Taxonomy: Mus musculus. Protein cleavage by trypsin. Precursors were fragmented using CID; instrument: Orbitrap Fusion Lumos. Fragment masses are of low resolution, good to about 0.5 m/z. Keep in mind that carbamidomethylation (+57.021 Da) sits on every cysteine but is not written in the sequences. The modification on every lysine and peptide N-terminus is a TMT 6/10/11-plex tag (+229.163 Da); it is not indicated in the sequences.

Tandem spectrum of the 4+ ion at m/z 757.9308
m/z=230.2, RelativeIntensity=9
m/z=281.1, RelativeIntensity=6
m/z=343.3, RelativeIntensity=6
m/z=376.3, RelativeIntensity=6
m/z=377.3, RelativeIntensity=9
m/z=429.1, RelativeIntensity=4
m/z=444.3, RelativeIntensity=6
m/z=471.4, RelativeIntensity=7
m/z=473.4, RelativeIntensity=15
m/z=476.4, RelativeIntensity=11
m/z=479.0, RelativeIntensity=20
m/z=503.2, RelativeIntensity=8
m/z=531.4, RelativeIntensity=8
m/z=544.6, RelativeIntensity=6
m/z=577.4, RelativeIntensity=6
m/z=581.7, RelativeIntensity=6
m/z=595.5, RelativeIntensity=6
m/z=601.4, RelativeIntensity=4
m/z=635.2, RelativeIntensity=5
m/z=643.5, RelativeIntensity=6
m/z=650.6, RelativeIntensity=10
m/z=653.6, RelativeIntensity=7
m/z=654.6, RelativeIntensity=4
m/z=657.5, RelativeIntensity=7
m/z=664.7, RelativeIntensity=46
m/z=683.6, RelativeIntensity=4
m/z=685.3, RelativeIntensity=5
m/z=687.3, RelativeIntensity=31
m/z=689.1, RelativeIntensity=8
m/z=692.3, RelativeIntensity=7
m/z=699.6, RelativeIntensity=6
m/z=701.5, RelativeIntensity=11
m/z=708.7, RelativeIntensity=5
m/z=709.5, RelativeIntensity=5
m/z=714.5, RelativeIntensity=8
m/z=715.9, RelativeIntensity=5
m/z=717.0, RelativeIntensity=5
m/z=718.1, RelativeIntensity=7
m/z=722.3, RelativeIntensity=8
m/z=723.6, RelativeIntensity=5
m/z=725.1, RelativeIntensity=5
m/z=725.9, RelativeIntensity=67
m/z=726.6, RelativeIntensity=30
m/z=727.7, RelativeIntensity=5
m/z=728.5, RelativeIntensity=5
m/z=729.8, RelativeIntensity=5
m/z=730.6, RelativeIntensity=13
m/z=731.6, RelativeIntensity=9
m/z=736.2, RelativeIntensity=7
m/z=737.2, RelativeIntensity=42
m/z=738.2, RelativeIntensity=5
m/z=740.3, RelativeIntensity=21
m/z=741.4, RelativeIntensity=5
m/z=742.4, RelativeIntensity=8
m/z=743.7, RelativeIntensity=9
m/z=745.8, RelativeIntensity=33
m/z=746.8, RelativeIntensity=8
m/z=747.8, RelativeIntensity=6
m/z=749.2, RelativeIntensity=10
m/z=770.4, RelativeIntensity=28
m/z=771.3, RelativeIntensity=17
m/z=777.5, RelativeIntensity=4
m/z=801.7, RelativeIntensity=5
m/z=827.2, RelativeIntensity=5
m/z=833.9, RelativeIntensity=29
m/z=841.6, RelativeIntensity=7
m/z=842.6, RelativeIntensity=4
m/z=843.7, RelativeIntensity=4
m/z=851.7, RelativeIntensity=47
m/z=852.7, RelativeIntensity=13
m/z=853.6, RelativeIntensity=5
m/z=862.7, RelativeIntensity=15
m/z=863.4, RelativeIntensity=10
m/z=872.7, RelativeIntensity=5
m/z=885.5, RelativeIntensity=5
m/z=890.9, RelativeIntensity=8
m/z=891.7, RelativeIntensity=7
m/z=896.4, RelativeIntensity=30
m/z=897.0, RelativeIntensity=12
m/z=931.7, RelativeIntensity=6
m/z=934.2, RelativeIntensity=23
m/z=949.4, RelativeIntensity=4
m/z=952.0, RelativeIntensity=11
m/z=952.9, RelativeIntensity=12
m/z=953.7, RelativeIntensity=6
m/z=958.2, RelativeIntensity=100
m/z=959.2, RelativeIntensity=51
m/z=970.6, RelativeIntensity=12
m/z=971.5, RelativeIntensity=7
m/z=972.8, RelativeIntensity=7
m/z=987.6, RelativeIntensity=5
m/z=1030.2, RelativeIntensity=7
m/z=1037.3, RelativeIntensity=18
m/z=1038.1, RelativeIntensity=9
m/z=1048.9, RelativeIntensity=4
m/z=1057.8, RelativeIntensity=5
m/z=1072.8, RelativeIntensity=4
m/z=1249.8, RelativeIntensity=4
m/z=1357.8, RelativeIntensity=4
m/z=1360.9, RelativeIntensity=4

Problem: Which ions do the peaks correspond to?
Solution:
- 376.3: y1+
- 473.4: y2+
- 885.5: y6+
- 479.0: y7++
- 689.1: y11++
- 745.8: y12++
- 851.7: y14++
- 1030.2: y15++
- 687.3: y15+++
- 1249.8: y20++
- 896.4: y22+++
- 343.3: b1+
- 444.3: b2+
- 531.4: b3+
- 699.6: b5+
- 841.6: b7+
- 970.6: b8+
- 664.7: b9++
- 827.2: b12++
- 1037.3: b16++
- 1072.8: b17++
- 742.4: a6+
- 770.4: b6+ or b11++
- 862.7: b13++ or y21+++
- 842.6: b7+ isotope
- 971.5: b8+ isotope

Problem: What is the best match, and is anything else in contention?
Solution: LTSPAAAEKPDLAGYEAQGARPK (0.99)

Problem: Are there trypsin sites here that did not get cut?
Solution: Missed cleavages: none.

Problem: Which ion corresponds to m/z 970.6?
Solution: Peak m/z 970.6 -> b8+: the first 8 residues (LTSPAAAE), charge 1+.

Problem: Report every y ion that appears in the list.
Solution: y1, y2, y6, y7, y11, y12, y14, y15, y20 and y22.